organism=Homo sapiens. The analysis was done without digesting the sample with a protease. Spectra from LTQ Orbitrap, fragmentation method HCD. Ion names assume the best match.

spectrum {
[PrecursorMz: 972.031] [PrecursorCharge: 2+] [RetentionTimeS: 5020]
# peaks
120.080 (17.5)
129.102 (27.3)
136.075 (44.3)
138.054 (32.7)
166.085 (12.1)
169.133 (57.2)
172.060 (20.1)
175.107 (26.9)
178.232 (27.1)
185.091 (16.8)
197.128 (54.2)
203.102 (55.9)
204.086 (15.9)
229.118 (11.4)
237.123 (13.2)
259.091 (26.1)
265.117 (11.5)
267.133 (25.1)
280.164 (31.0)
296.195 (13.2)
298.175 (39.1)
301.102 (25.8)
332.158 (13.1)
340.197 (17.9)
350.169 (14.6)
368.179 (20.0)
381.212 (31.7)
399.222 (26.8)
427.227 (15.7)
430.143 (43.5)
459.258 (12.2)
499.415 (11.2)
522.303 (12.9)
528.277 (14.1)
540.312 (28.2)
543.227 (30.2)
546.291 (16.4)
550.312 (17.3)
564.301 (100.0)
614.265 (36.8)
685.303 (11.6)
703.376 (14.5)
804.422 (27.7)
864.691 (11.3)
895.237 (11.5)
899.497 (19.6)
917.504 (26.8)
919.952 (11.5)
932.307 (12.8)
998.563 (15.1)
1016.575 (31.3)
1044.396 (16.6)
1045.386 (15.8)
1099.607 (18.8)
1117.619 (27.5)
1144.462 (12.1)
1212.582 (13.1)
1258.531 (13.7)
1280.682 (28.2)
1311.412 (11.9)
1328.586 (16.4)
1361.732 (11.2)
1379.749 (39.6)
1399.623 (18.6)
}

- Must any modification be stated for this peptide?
  The answer is no.

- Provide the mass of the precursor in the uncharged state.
  1942.047 Da, i.e. (m/z − 1.00728) × 2.

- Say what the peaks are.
  166.085 is y1 +F; 267.133 is y2 +T; 368.179 is y3 +T; 564.301 is y5 +PV; 185.091 is b2 +SP; 427.227 is b4 +NK; 540.312 is b5 +L; 703.376 is b6 +Y; 804.422 is b7 +T; 917.504 is b8 +L; 459.258 is b8(2+); 1016.575 is b9 +V; 1117.619 is b10 +T; 1280.682 is b11 +Y; 1379.749 is b12 +V; 350.169 is y3-H2O; 546.291 is y5-H2O; 522.303 is b5-H2O; 899.497 is b8-H2O; 998.563 is b9-H2O; 1099.607 is b10-H2O; 550.312 is b10-H2O(2+); 1361.732 is b12-H2O; 169.133 is int VP-CO; 175.107 is int TT-CO; 197.128 is int VP; 203.102 is int TT; 237.123 is int YT-CO; 265.117 is int YT; 280.164 is int PVT-H2O; 296.195 is int VPV; 298.175 is int PVT; 340.197 is int PNK; 399.222 is int PVTT; 120.080 is Imm-F; 136.075 is Imm-Y

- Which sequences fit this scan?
  SPNKLYTLVTYVPVTTF
Estimated confidence: very high
Next best: none close

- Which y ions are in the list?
  y1, y2, y3 and y5.

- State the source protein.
  Large ribosomal subunit protein eL31 (RPL31, P62899), residues 98 to 114.

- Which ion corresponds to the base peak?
  m/z 564.301, ion y5, the last 5 residues (PVTTF), charge 1+.